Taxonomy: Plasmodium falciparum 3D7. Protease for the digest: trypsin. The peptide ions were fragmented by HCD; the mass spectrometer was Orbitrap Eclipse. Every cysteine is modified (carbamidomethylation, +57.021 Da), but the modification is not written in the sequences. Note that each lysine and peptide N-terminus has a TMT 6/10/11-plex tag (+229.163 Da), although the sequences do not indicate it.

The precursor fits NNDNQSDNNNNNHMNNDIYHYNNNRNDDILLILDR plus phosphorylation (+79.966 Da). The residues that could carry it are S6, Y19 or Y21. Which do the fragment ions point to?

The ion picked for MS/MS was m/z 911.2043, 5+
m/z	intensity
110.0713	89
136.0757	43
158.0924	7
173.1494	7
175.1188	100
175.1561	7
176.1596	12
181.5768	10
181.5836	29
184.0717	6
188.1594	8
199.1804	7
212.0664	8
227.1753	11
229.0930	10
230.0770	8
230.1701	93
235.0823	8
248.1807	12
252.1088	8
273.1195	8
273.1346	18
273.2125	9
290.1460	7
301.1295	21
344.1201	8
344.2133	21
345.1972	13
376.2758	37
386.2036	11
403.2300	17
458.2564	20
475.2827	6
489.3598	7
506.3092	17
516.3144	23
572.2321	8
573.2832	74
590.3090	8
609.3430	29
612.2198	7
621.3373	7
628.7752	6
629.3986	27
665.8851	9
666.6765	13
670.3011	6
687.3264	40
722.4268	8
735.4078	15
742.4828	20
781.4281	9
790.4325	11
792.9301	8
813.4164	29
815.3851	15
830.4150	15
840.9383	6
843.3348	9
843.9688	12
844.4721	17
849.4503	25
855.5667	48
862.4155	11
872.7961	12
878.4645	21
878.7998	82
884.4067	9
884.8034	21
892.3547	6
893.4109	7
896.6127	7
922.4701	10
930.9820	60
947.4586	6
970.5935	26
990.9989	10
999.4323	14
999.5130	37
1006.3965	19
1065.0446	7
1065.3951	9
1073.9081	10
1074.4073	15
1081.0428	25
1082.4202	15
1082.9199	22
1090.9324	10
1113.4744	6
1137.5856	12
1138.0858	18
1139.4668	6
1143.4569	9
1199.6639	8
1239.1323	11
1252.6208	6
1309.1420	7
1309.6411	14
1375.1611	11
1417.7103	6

The modification resides on S6; written in full, NNDNQS[Phospho]DNNNNNHMNNDIYHYNNNRNDDILLILDR. Ion evidence (y17++ at 1081.0428, y18++ at 1137.5856 and y21++ at 1309.1420) fits S6, not Y19. ion(s): y15++ at 930.9820, y16++ at 999.5130 and y17++ at 1081.0428 | fits: S6 | does not fit: Y21.

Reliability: confident
Fragment assignments: 110.0713 [imm. H], 136.0757 [imm. Y], 158.0924 [y1-NH3], 175.1188 [y1], 199.1804 [internal IL-CO], 227.1753 [internal IL], 229.0930 [internal NN], 230.0770 [internal ND], 230.1701 [tag ion], 252.1088 [internal NH], 273.1195 [y2-NH3], 273.1346 [internal YH-CO], 290.1460 [y2], 301.1295 [internal YH], 344.1201 [internal NDN], 344.2133 [b1], 386.2036 [y3-NH3], 403.2300 [y3], 458.2564 [b2], 516.3144 [y4], 573.2832 [b3], 629.3986 [y5], 666.6765 [y16+++], 670.3011 [b4-NH3], 687.3264 [b4], 735.4078 [y12++], 742.4828 [y6], 815.3851 [b5], 840.9383 [y14-NH3++], 849.4503 [y14++], 855.5667 [y7], 884.4067 [b6-H3PO4], 922.4701 [y15-NH3++], 930.9820 [y15++], 970.5935 [y8], 990.9989 [y16-NH3++], 999.4323 [b7-H3PO4], 999.5130 [y16++], 1081.0428 [y17++], 1090.9324 [b17-H3PO4++], 1113.4744 [b8-H3PO4], 1137.5856 [y18++], 1138.0858 [y18++ isotope], 1199.6639 [y10], 1309.1420 [y21++], 1309.6411 [y21++ isotope]